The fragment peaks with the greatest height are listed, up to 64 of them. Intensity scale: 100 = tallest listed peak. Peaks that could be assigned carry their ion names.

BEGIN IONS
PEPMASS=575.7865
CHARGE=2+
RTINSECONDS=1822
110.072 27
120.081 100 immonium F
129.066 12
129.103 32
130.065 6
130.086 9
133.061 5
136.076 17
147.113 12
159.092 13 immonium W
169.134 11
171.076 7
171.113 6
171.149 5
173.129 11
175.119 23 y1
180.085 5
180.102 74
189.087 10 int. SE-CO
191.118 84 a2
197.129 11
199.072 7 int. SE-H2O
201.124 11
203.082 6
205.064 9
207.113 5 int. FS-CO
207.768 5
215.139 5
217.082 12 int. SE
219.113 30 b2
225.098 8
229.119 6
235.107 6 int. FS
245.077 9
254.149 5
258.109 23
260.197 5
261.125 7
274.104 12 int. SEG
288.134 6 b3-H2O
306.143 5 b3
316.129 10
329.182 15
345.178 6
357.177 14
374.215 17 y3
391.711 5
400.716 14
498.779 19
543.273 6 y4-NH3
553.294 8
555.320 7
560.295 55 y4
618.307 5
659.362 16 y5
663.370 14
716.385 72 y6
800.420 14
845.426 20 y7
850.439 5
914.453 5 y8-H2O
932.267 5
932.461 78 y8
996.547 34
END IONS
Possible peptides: {"AFSEGVWAQR": "99%"}
PTMs: none; Molecular formula: C52H75N15O15; Precursor error: +1.5 ppm; Share of listed intensity explained: 53%; Backbone bonds with an ion: 7 of 9; Precursor neutral mass: 1149.558 Da; Order not shown by the fragments: A1-F2, A8-Q9

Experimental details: The digest was prepared with trypsin. Tandem mass spectra were obtained on Q Exactive by means of HCD fragmentation.